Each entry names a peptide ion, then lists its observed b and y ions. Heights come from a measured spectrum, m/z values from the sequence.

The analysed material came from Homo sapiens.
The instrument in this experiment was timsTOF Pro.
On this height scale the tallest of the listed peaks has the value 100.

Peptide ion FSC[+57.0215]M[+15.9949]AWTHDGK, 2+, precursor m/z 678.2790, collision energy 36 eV
• 204.134=14 = y2
• 235.108=19 = b2
• 319.161=32 = y3
• 395.138=12 = b3
• 456.220=92 = y4
• 542.174=17 = b4
• 557.268=100 = y5
• 613.211=21 = b5
• 743.347=26 = y6
• 799.290=34 = b6
• 814.384=36 = y7
• 900.338=15 = b7
• 961.420=27 = y8
• 1037.397=10 = b8
• 1121.450=15 = y9
• 1152.424=7 = b9
• 1208.482=8 = y10

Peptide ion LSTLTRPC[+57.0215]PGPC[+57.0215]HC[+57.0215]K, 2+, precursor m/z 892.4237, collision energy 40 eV
• 307.143=69 = y2
• 444.202=80 = y3
• 672.404=100 = b6
• 701.286=32 = y5
• 855.360=80 = y7
• 1112.443=28 = y9
• 1369.592=59 = y11

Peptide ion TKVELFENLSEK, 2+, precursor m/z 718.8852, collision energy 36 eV
• 230.150=48 = b2
• 276.155=27 = y2
• 329.218=32 = b3
• 458.261=100 = b4
• 476.271=32 = y4
• 571.345=40 = b5
• 590.314=52 = y5
• 718.413=65 = b6
• 719.357=100 = y6
• 847.456=44 = b7
• 866.425=82 = y7
• 979.509=98 = y8
• 1074.583=47 = b9
• 1108.552=45 = y9
• 1207.620=54 = y10

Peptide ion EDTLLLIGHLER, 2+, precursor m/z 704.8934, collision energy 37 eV
• 245.077=9 = b2
• 304.162=13 = y2
• 346.124=33 = b3
• 417.246=11 = y3
• 459.209=46 = b4
• 554.305=23 = y4
• 572.293=24 = b5
• 611.326=100 = y5
• 685.377=12 = b6
• 724.410=48 = y6
• 798.461=10 = b7
• 837.494=42 = y7
• 855.482=2 = b8
• 950.578=32 = y8
• 1063.662=6 = y9
• 1105.625=5 = b10
• 1164.710=6 = y10

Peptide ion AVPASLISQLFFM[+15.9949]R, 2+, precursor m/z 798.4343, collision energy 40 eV
• 322.154=64 = y2
• 339.203=84 = b4
• 426.235=48 = b5
• 469.223=52 = y3
• 539.319=100 = b6
• 616.291=100 = y4
• 652.403=43 = b7
• 729.375=64 = y5
• 739.435=28 = b8
• 857.434=68 = y6
• 867.493=25 = b9
• 944.466=95 = y7
• 980.578=8 = b10
• 1057.550=59 = y8
• 1170.634=17 = y9
• 1257.666=65 = y10
• 1328.703=45 = y11
• 1425.756=17 = y12

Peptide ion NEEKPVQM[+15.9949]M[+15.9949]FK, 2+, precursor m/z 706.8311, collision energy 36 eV
• 244.093=50 = b2
• 294.181=9 = y2
• 373.135=45 = b3
• 441.217=22 = y3
• 501.230=85 = b4
• 588.252=46 = y4
• 598.283=34 = b5
• 716.311=42 = y5
• 815.379=11 = y6
• 912.432=100 = y7
• 972.445=20 = b8
• 1040.527=25 = y8
• 1119.481=20 = b9
• 1169.569=22 = y9

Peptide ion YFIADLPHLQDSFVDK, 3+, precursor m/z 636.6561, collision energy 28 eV
• 262.140=34 = y2
• 311.139=65 = b2
• 361.208=30 = y3
• 424.223=36 = b3
• 495.260=39 = b4
• 508.277=28 = y4
• 544.772=25 = y9++
• 593.299=100 = y10++
• 595.309=34 = y5
• 649.841=70 = y11++
• 707.354=67 = y12++
• 710.336=23 = y6
• 723.371=16 = b6
• 742.873=88 = y13++
• 799.415=97 = y14++
• 838.394=23 = y7
• 872.949=26 = y15++
• 951.478=42 = y8
• 1088.537=15 = y9
• 1185.590=26 = y10

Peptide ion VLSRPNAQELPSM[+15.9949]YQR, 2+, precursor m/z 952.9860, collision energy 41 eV
• 213.160=100 = b2
• 456.293=73 = b4
• 466.241=9 = y3
• 700.308=13 = y5
• 738.426=21 = b7
• 910.445=55 = y7
• 995.527=10 = b9
• 1108.611=46 = b10
• 1167.546=38 = y9
• 1449.679=26 = y12